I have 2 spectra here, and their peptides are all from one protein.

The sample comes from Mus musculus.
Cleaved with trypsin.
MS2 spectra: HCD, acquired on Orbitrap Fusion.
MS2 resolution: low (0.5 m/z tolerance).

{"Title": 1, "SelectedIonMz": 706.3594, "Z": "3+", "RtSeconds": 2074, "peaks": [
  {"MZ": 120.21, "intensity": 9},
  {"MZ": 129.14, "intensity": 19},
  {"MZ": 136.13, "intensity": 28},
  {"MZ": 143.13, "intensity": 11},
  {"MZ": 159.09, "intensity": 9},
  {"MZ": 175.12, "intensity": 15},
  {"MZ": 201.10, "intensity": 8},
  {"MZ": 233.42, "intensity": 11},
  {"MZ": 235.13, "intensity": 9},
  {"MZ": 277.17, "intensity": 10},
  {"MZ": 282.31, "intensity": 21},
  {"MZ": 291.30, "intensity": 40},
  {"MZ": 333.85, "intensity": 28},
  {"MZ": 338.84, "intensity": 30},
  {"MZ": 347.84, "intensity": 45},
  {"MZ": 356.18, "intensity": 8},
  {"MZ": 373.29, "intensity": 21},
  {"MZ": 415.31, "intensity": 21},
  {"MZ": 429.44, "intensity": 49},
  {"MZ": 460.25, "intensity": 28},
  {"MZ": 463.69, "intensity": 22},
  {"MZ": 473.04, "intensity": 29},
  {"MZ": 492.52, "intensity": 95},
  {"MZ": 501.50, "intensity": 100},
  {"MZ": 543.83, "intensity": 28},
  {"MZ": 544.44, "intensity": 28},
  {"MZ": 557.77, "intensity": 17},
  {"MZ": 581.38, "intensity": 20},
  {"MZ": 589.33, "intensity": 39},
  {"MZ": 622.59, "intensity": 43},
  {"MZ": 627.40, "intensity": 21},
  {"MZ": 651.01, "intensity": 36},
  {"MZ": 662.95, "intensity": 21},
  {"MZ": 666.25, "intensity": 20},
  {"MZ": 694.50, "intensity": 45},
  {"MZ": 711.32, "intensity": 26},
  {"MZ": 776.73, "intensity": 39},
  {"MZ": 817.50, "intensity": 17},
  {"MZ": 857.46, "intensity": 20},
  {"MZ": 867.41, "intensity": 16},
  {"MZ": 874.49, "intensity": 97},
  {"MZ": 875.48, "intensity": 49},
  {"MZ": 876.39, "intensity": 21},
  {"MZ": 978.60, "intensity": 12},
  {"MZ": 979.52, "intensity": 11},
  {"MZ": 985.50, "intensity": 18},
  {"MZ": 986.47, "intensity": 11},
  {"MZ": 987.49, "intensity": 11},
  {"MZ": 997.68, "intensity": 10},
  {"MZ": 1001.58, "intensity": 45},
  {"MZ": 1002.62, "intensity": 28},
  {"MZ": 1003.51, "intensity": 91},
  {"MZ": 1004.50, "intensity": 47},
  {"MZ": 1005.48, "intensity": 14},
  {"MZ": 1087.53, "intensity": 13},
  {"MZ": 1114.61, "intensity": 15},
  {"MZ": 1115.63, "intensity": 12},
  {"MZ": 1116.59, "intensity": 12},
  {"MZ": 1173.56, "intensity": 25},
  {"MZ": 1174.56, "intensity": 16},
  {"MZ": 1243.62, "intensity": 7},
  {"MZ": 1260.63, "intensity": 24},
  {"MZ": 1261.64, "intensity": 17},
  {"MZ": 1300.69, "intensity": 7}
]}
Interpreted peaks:
ion	m/z
y1 +R	175.12
y3 +PT	373.29
y4 +S	460.25
y5 +E	589.33
y7 +LD	817.50
y8 +G	874.49
y9 +E	1003.51
y10 +I	1116.59
y11 +G	1173.56
y12 +S	1260.63
b5	581.38
b5++	291.30
b6 +L	694.50
b6++	347.84
b7 +Y	857.46
b7++	429.44
b8++ +S	473.04
b9 +G	1001.58
b9++	501.50
b10 +I	1114.61
b10++	557.77
b11++ +E	622.59
b12 +G	1300.69
b12++	651.01
y3-NH3	356.18
y9-H2O	985.50
b9-H2O++	492.52
a1	129.14
immonium Y	136.13
y8 13C	875.48
y9-H2O 13C	986.47
b9 13C	1002.62
y9 13C	1004.50
b10 13C	1115.63
y11 13C	1174.56
y12 13C	1261.64
Proposed peptides:
1. RISHSLYSGIEGLDESPTR, probability 99%

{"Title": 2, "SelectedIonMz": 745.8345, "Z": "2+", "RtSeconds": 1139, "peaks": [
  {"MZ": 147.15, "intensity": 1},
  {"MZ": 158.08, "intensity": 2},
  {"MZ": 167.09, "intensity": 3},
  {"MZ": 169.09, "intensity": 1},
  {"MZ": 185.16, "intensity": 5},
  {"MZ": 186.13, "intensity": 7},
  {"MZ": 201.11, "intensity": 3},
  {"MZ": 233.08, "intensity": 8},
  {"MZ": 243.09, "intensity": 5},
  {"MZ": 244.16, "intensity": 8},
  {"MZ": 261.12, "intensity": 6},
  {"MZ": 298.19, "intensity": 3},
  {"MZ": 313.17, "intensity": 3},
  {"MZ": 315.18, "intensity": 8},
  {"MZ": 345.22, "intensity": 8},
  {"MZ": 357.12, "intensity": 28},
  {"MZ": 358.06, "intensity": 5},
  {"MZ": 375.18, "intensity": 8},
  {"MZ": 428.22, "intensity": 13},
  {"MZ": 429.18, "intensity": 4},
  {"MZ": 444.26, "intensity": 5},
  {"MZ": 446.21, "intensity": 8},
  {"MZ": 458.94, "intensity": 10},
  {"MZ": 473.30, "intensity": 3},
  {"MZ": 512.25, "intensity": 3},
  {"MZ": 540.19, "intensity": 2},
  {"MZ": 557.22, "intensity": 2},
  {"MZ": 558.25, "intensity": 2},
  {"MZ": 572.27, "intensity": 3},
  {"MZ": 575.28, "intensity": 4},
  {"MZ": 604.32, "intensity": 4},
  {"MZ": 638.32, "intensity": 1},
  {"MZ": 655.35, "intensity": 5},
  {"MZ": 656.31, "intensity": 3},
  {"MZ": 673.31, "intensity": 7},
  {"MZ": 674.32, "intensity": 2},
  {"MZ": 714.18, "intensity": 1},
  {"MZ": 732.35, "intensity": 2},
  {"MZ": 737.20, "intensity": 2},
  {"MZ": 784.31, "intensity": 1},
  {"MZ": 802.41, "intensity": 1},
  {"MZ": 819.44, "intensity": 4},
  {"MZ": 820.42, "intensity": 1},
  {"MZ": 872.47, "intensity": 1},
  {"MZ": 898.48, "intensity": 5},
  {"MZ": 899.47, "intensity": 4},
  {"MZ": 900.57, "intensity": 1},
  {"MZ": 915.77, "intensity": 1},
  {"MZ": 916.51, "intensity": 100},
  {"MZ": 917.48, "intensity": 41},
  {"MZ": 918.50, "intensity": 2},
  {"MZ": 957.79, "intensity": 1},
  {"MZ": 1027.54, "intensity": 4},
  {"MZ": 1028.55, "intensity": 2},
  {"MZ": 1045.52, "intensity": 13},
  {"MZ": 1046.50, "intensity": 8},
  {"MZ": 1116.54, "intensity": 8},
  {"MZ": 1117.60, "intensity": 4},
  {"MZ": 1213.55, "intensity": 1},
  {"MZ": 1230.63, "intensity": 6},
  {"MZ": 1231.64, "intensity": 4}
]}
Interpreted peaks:
ion	m/z
y1 +K	147.15
y2 +P	244.16
y3 +T	345.22
y4 +Q	473.30
y5 +M	604.32
y6 +Q	732.35
y7 +S	819.44
y8 +P	916.51
y8++	458.94
y9 +E	1045.52
y10 +A	1116.54
y11 +N	1230.63
b2 +EM	261.12
b3 +N	375.18
b4 +A	446.21
b5 +E	575.28
y8-H2O	898.48
y9-H2O	1027.54
b2-H2O	243.09
b3-H2O	357.12
b4-H2O	428.22
b5-H2O	557.22
b5-NH3	558.25
b6-NH3	655.35
a2	233.08
b6-NH3 13C	656.31
y7 13C	820.42
y8 13C	917.48
y9 13C	1046.50
y10 13C	1117.60
y11 13C	1231.64
Proposed peptides:
1. EMNAEPSQMQTPK, probability 99%

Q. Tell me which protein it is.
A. Partitioning defective 3 homolog (Pard3, Q99NH2).

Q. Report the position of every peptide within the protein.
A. EMNAEPSQMQTPK (555-567), RISHSLYSGIEGLDESPTR (713-731).

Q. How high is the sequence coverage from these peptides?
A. The peptides cover 32 of the 1333 residues, i.e. 2%.